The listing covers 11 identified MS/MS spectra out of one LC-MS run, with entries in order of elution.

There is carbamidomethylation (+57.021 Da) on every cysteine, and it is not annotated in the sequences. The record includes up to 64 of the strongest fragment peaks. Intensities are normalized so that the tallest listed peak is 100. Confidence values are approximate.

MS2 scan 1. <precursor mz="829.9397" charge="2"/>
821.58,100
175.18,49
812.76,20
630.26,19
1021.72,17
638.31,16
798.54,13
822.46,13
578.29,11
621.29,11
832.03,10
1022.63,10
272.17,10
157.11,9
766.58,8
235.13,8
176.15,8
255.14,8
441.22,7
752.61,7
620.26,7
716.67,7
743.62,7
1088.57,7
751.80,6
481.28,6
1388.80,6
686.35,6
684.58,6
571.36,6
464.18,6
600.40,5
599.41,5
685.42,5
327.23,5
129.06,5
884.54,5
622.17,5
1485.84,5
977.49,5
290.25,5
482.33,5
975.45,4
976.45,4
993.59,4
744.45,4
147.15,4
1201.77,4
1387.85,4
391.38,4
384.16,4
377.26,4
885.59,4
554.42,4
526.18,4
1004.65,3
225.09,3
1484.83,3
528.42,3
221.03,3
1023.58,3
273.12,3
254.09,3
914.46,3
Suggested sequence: RDSVILSLHPHNDR (high)
Mods: none
Cleavages seen: 8 of 13
Order taken from the database: R1-D2, S3-V4, S7-L8, P10-N12
Assignments: y(1) 175.18 | y(2) 290.25 | y(5) 638.31 | y(8) 975.45 | y(9) 1088.57 | y(10) 1201.77 | y(12) 1387.85 | b(2) 272.17 | b(5) 571.36 | b(8) 884.54 | b(9) 1021.72 | y(1)-H2O 157.11 | y(5)-H2O 620.26 | y(5)-NH3 621.29 | y(13)-NH3 1485.84 | b(2)-H2O 254.09 | b(2)-NH3 255.14 | b(4)-NH3 441.22 | b(5)-NH3 554.42 | b(9)-NH3 1004.65 | a(1) 129.06 | a(9) 993.59 | y(5)-NH3 13C 622.17 | b(9) 13C 1022.63

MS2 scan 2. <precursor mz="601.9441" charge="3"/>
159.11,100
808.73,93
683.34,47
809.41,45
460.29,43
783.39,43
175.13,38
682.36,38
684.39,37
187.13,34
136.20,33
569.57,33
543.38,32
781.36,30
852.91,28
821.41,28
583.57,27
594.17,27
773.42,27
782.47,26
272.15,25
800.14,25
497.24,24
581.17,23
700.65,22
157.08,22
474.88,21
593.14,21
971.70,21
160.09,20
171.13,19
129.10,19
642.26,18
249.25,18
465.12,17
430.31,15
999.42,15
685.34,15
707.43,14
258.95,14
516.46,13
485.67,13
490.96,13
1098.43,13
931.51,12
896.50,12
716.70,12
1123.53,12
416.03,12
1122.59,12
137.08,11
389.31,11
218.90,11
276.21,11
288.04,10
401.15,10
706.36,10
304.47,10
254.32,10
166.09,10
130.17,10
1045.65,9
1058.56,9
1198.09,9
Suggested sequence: VGDDGTHSAEEVM(ox)ALTR (high)
Mods: oxidation on M13
Cleavages seen: 11 of 16
Order taken from the database: D4-H7, S8-E10
Assignments: y(1) 175.13 | y(2) 276.21 | y(3) 389.31 | y(4) 460.29 | y(5)++ 304.47 | y(6) 706.36 | y(10) 1122.59 | y(16)++ 852.91 | b(2) 157.08 | b(3) 272.15 | b(7) 682.36 | b(10)++ 485.67 | b(11) 1098.43 | a(2) 129.10

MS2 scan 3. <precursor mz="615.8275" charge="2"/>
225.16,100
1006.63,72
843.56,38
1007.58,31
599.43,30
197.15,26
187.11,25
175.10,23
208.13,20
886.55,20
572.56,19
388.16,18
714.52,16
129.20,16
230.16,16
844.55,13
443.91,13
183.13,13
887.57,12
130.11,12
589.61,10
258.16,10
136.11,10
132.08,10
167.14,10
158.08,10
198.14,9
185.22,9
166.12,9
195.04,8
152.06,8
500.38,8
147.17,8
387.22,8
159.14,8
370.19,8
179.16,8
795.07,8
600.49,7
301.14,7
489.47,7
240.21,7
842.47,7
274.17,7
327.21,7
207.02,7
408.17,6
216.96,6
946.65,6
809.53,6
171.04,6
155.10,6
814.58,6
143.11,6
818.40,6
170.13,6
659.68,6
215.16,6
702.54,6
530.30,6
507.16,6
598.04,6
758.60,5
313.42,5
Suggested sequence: SHYEDVLIVR (high)
Mods: none
Cleavages seen: 9 of 9
Order taken from the database: none
Assignments: y(1) 175.10 | y(2) 274.17 | y(3) 387.22 | y(4) 500.38 | y(5) 599.43 | y(6) 714.52 | y(7) 843.56 | y(8) 1006.63 | y(9)++ 572.56 | b(2) 225.16 | b(3) 388.16 | y(1)-NH3 158.08 | b(2)-H2O 207.02 | b(2)-NH3 208.13 | b(3)-H2O 370.19 | a(2) 197.15 | immonium Y 136.11 | y(5) 13C 600.49 | y(7) 13C 844.55 | y(8) 13C 1007.58

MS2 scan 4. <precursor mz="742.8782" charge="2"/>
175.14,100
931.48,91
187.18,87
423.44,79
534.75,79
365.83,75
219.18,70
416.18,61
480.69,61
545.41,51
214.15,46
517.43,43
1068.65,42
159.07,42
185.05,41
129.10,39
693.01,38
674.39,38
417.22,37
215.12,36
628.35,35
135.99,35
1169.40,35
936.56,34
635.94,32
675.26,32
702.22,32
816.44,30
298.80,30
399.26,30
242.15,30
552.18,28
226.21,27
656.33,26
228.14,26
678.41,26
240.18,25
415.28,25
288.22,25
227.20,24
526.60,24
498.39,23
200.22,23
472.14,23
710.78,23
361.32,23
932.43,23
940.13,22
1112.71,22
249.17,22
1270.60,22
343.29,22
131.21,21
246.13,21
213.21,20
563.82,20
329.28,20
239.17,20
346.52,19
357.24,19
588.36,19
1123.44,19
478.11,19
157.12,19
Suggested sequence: TLTTHDAAEAWIR (high)
Mods: none
Cleavages seen: 8 of 12
Order taken from the database: T1-L2, A10-I12
Assignments: y(1) 175.14 | y(4) 545.41 | y(5) 674.39 | y(7) 816.44 | y(8) 931.48 | y(9) 1068.65 | y(9)++ 534.75 | y(10) 1169.40 | y(11) 1270.60 | y(11)++ 635.94 | y(1)-H2O 157.12 | y(5)-H2O 656.33 | b(4)-H2O 399.26 | a(2) 187.18 | y(2) or a(3) 288.22 | immonium W 159.07 | y(8) 13C 932.43

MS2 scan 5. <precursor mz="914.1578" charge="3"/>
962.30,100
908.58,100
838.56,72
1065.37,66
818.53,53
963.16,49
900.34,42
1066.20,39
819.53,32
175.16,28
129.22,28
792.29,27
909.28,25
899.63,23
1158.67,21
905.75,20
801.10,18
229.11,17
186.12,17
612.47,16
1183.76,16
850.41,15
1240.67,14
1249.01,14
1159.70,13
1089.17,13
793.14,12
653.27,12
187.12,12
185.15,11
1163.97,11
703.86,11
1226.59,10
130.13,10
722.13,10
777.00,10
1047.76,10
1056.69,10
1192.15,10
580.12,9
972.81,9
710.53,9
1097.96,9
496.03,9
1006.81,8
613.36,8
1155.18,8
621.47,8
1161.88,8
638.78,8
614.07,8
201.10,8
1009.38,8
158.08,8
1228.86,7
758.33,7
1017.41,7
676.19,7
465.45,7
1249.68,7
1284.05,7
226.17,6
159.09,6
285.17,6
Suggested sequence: VELNRPSETVTLSRPQDGITATLSR (fairly high)
Mods: none
Cleavages seen: 8 of 24
Order taken from the database: V1-E2, L3-R5, P6-T11, L12-R14, P15-D17, G18-T20, A21-T22, L23-S24
Assignments: y(1) 175.16 | y(8) 818.53 | y(11) 1158.67 | y(11)++ 580.12 | y(14)++ 758.33 | y(20)++ 1065.37 | y(20)+++ 710.53 | y(23)+++ 838.56 | b(2) 229.11 | b(5) 612.47 | b(11) 1226.59 | b(11)++ 614.07 | b(14)++ 792.29 | b(17)++ 962.30 | b(20)++ 1097.96 | b(22)++ 1183.76 | b(24)++ 1284.05 | y(1)-NH3 158.08 | y(17)-H2O++ 899.63 | a(2) 201.10 | b(5) 13C 613.36 | y(8) 13C 819.53 | y(11) 13C 1159.70

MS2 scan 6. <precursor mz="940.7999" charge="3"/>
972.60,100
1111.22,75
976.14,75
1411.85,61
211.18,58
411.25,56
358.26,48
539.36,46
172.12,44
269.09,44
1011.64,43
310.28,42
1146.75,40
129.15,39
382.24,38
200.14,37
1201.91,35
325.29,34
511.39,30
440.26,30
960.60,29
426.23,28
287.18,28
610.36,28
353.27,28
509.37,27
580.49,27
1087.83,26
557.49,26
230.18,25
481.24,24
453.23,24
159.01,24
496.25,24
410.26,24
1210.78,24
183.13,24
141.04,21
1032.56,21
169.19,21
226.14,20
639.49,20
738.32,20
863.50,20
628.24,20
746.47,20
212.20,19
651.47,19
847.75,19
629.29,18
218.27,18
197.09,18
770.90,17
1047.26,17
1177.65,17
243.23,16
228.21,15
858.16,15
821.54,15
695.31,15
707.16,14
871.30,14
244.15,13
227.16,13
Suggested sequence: GGALVIHDVFPNPDDGGQAPFHIYQR (fairly high)
Mods: none
Cleavages seen: 6 of 25
Order taken from the database: G1-I6, H7-D8, V9-P11, N12-G17, Q18-A19, F21-R26
Assignments: y(6) 863.50 | y(7) 960.60 | y(9)++ 580.49 | y(15)++ 858.16 | y(20)+++ 770.90 | b(6) 511.39 | b(8)++ 382.24

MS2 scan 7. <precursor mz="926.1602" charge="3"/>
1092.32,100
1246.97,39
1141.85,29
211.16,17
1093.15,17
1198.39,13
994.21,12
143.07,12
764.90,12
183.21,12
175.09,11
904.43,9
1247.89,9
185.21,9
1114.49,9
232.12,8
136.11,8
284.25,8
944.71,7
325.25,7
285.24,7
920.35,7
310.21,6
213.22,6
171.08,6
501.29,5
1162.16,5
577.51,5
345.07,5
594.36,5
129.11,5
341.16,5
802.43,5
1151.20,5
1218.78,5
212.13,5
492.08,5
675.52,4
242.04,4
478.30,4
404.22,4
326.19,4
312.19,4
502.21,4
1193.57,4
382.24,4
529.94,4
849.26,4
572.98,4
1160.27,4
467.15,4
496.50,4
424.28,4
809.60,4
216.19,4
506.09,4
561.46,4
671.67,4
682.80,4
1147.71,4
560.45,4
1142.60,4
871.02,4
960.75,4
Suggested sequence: GLNPIVPVVIMDEREPGNITASEAVR (high)
Mods: none
Cleavages seen: 12 of 25
Order taken from the database: G1-L2, P7-V8, I10-D12, E13-E15, P16-A21, S22-E23, A24-V25
Assignments: y(1) 175.09 | y(3) 345.07 | y(5) 561.46 | y(11) 1114.49 | y(14)++ 764.90 | y(17)++ 944.71 | y(18)++ 994.21 | y(20)++ 1092.32 | y(21)++ 1141.85 | y(22)++ 1198.39 | y(23)++ 1246.97 | b(2) 171.08 | b(4) 382.24 | b(6) 594.36 | b(5)-NH3 478.30 | a(2) or b(3)++ 143.07

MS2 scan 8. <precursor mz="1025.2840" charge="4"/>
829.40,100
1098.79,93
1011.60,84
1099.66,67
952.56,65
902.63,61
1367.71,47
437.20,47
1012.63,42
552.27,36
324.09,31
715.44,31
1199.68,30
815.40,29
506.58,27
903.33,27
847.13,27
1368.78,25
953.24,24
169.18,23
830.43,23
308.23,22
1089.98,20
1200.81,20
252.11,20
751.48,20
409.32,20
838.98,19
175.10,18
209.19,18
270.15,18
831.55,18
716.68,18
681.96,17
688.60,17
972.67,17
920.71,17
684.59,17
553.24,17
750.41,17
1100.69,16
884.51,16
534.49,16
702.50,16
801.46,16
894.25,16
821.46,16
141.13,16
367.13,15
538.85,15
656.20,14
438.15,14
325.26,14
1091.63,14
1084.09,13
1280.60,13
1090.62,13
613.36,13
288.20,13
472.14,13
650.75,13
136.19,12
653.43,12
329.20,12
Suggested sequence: AHDLSLLASSGTHAVTNQVPPLEDYNPATSPVLTEALIR (fairly high)
Mods: none
Cleavages seen: 14 of 38
Order taken from the database: A1-H2, S5-L7, S9-Q18, P20-N26, P27-A28, T29-S30, P31-V32, T34-L37
Assignments: y(1) 175.10 | y(2) 288.20 | y(6) 702.50 | y(7) 815.40 | y(9) 1011.60 | y(9)++ 506.58 | y(11) 1199.68 | y(13) 1367.71 | y(13)++ 684.59 | y(20)++ 1098.79 | b(2) 209.19 | b(3) 324.09 | b(4) 437.20 | b(7) 750.41 | b(8) 821.46 | b(18)++ 902.63 | y(2)-H2O 270.15 | immonium Y 136.19 | b(4) 13C 438.15 | y(9) 13C 1012.63 | y(11) 13C 1200.81 | y(13) 13C 1368.78

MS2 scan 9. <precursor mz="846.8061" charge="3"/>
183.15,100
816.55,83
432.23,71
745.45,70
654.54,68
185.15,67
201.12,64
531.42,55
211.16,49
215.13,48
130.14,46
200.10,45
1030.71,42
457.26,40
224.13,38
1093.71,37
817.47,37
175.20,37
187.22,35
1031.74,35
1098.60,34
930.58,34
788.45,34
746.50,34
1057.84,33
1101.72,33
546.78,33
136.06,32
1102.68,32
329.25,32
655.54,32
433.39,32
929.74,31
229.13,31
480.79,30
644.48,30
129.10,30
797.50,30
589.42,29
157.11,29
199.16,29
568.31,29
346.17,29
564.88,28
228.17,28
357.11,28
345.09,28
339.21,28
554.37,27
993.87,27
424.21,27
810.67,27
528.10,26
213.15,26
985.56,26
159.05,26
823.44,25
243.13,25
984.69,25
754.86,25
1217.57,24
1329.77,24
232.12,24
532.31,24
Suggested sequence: QVLGHLGYQNVDIATLATLVSLGR (high)
Mods: none
Cleavages seen: 12 of 23
Order taken from the database: Q1-V2, L3-V11, D12-I13, S21-L22
Assignments: y(1) 175.20 | y(2) 232.12 | y(4) 432.23 | y(5) 531.42 | y(6) 644.48 | y(7) 745.45 | y(8) 816.55 | y(9) 929.74 | y(10) 1030.71 | y(11) 1101.72 | y(13) 1329.77 | b(2) 228.17 | b(14)++ 754.86 | y(1)-H2O 157.11 | b(2)-NH3 211.16 | a(2) 200.10 | immonium Y 136.06 | y(5) 13C 532.31 | y(7) 13C 746.50 | y(8) 13C 817.47 | y(10) 13C 1031.74

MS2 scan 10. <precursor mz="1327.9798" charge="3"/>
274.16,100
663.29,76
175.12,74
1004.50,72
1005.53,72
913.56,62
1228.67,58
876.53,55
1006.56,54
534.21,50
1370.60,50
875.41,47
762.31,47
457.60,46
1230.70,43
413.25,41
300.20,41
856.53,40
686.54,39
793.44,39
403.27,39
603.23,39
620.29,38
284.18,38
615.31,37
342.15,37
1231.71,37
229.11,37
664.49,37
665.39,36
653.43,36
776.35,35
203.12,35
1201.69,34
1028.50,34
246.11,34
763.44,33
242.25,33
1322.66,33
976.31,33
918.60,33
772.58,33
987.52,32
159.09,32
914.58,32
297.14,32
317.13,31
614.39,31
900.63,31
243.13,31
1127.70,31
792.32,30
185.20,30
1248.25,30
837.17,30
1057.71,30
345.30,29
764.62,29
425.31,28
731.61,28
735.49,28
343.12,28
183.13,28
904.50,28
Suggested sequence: IQDDWGVSDEVMRDLVNAGAVELVAATVDHGVSSEAAR (fairly high)
Mods: none
Cleavages seen: 12 of 37
Order taken from the database: I1-Q2, D3-L23, G31-V32, S33-E35
Assignments: y(1) 175.12 | y(2) 246.11 | y(3) 317.13 | y(6) 620.29 | y(8) 776.35 | y(9) 913.56 | y(10) 1028.50 | y(11) 1127.70 | y(12) 1228.67 | y(14) 1370.60 | y(15)++ 735.49 | b(2) 242.25 | immonium W 159.09 | y(9) 13C 914.58

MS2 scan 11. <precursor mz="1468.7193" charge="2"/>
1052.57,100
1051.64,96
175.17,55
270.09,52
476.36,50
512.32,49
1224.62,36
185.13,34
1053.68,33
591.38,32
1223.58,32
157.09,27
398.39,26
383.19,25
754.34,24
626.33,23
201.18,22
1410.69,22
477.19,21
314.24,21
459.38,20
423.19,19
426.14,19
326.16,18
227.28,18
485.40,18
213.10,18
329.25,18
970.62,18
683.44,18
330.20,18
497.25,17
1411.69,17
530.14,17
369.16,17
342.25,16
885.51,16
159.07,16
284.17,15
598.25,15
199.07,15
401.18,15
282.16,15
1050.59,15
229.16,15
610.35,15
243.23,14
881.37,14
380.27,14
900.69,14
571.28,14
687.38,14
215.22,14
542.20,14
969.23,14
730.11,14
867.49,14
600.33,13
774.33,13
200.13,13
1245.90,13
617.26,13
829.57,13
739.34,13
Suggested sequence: AIESELGPDGVGAFLAWGDPSLYDSTLR (fairly high)
Mods: none
Cleavages seen: 10 of 27
Order taken from the database: A1-I2, E5-W17, G18-D19, P20-S21, S25-L27
Assignments: y(1) 175.17 | y(4) 476.36 | y(5) 591.38 | y(6) 754.34 | y(7) 867.49 | y(9) 1051.64 | y(11) 1223.58 | b(2) 185.13 | b(3) 314.24 | b(4) 401.18 | y(4)-NH3 459.38 | b(4)-H2O 383.19 | b(5)-H2O 512.32 | b(11)-H2O 1050.59 | a(2) or y(1)-H2O 157.09 | immonium W 159.07 | y(4) 13C 477.19

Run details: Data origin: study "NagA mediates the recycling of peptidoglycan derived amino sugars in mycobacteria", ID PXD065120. The sample is from Mycolicibacterium smegmatis. Experimental condition: material: whole cells; medium: Middlebrook 7H9; time: mid-exponential phase (OD600 0.8); genotype: wild type. The proteins had been digested by trypsin. Recorded on Orbitrap Fusion. Fragment masses are of low resolution, good to about 0.5 m/z.